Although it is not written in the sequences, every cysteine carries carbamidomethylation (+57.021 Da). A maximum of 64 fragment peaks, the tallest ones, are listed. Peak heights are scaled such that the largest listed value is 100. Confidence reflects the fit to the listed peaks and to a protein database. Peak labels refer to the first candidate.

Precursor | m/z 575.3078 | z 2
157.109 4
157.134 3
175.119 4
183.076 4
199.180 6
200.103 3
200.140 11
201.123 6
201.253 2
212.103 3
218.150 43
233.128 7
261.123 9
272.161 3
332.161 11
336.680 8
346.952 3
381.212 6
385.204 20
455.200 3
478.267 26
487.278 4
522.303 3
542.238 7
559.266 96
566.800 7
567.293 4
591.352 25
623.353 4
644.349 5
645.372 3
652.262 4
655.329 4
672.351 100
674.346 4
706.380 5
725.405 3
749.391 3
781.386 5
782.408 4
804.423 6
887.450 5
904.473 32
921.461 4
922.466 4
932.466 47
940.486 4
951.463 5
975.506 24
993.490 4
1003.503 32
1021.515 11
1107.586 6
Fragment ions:
y2	218.15
y3	381.21
y4	478.27
y5	591.35
y6	706.38
b5	559.27
b6	672.35
b6^2	336.68
b7^2	385.20
b8	932.47
b9	1003.50
y2-H2O	200.14
y2-NH3	201.12
y9-H2O	975.51
b5-NH3	542.24
b6-NH3	655.33
a8	904.47
parent-NH3^2	566.80
internal PY-CO	233.13
internal PY	261.12
internal PYA	332.16
Sequences that fit:
1. RGVMDLPYAK (confident, 99%)
Matched intensity: 80%
From protein: Ferredoxin oxidoreductase beta subunit (forB1, O67255)
Protein's organism: Aquifex aeolicus
Neutral mass: 1148.601 Da

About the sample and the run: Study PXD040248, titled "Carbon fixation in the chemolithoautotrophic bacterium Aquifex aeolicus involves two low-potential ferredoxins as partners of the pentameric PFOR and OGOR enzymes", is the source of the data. Taxonomy: Aquifex aeolicus. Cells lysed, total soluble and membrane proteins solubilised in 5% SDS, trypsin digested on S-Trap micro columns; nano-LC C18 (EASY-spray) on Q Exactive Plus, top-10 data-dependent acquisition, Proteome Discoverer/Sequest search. Conditions of this sample: strain: VF5; material: cells; medium: SME mineral medium with H2/CO2 and thiosulfate; time: late exponential phase; extract: soluble fraction. Digestion protease: trypsin. MS2 fragmentation method: HCD.